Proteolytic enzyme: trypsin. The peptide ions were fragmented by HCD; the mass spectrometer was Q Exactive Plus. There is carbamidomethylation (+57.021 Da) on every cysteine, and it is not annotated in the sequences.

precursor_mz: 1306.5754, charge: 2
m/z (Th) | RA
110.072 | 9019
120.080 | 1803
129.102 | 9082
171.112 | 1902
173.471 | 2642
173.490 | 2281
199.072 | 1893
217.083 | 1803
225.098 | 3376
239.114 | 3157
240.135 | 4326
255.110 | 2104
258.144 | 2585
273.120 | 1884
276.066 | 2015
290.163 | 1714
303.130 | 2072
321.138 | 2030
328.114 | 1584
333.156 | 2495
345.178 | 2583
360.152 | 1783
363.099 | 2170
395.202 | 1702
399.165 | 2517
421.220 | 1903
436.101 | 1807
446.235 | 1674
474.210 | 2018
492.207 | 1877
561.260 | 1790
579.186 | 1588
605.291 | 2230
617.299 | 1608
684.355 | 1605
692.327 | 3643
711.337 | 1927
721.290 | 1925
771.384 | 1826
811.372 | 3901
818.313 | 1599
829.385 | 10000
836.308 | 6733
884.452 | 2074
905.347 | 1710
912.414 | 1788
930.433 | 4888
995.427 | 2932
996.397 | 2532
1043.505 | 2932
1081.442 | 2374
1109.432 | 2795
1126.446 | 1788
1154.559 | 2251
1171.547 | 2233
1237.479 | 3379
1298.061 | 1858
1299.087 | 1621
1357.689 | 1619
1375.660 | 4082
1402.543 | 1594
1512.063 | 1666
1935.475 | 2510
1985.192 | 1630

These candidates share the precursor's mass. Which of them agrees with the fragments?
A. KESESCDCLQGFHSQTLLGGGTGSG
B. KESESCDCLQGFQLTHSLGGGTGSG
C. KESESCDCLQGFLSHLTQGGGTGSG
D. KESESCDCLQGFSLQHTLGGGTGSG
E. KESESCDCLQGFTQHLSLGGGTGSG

Candidate B.

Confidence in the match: very high, 99%
Peak identities: {"H immonium": 110.07, "F immonium": 120.08, "internal LG": 171.11, "internal ES-H2O": 199.07, "internal ES": 217.08, "internal HS": 225.10, "internal TH": 239.11, "b2-H2O+": 240.14, "b2+": 258.14, "internal GGGT": 273.12, "internal CD": 276.07, "y4-H2O+": 303.13, "y4+": 321.14, "internal QGF": 333.16, "b3+": 345.18, "y5-H2O+": 360.15, "internal SCD": 363.10, "internal HSLG": 395.20, "b4+": 474.21, "y7+": 492.21, "b5+": 561.26, "y8+": 605.29, "y9+": 692.33, "b6+": 721.29, "y10-H2O+": 811.37, "b7-H2O+": 818.31, "y10+": 829.39, "b7+": 836.31, "y11-H2O+": 912.41, "y11+": 930.43, "b17-H2O++": 995.43, "y12+": 1043.51, "b9+": 1109.43, "y13-NH3+": 1154.56, "y13+": 1171.55, "b10+": 1237.48, "p-NH3++": 1298.06, "y15+": 1375.66}